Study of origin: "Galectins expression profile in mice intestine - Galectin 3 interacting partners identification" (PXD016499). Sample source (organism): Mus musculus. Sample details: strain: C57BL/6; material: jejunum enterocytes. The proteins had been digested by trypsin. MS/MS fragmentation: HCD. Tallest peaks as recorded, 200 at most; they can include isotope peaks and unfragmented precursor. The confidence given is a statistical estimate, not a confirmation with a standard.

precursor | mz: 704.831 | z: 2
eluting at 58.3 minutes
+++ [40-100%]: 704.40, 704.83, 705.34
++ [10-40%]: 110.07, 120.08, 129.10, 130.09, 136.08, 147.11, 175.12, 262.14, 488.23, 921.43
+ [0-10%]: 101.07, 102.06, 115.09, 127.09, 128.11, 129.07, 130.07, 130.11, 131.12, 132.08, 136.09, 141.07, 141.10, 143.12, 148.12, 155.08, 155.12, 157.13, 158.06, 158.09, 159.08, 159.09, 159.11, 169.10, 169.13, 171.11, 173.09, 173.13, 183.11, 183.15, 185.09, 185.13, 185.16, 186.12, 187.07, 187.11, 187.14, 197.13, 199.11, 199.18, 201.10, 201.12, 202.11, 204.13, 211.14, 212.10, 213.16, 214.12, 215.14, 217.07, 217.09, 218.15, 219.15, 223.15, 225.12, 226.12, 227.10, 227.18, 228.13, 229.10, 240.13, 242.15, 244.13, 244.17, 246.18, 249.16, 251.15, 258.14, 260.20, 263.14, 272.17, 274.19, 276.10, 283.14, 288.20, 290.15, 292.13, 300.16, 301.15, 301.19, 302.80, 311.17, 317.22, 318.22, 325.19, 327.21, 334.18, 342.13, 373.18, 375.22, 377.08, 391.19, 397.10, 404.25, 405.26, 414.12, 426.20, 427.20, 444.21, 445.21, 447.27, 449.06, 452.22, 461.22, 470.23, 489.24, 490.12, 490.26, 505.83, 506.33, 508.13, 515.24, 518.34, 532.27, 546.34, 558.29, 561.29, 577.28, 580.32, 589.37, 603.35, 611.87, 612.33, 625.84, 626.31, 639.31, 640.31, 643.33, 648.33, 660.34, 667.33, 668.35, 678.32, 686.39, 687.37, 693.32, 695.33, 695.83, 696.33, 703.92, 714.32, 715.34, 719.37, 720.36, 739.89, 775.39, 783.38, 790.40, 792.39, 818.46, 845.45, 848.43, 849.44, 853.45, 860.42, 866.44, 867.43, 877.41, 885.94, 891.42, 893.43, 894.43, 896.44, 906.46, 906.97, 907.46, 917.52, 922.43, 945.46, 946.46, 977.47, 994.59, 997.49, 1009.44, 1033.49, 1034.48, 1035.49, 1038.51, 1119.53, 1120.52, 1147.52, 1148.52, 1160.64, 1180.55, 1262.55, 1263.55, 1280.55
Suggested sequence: [+26.0157]-MAFRYPEPEDK
Certainty: toss-up, 40%
Annotation:
- precursor 2+, 704.83
- y1-H2O, 129.10
- b7, 921.43
- y1, 147.11
- y4, 488.23
- y2, 262.14
- imm. F, 120.08
- imm. Y, 136.08
- y1-NH3, 130.09
- b7 13C, 922.43
- b9, 1147.52
- b5, 695.33
- int PED, 342.13
- a7, 893.43
- a1, 130.07
- b10, 1262.55
- precursor-NH3 2+, 696.33
- b4, 532.27
- b2, 229.10
- y4 13C, 489.24
- b9 13C, 1148.52
- a2, 201.10
- b7 2+, 461.22
- y2-H2O, 244.13
- int PE, 227.10
- b10 13C, 1263.55
- int PE-CO, 199.11
- a9, 1119.53
- a7 13C, 894.43
- a5, 667.33
- y3-H2O, 373.18
- y4-H2O, 470.23
- imm. E, 102.06
- y9, 1180.55
- y2 13C, 263.14
- b7-H2O 2+, 452.22
- y6, 714.32
- b4-NH3, 515.24
- a9 13C, 1120.52
- y1-H2O 13C, 130.11
- b1, 158.06
- y8, 1033.49
- y1 13C, 148.12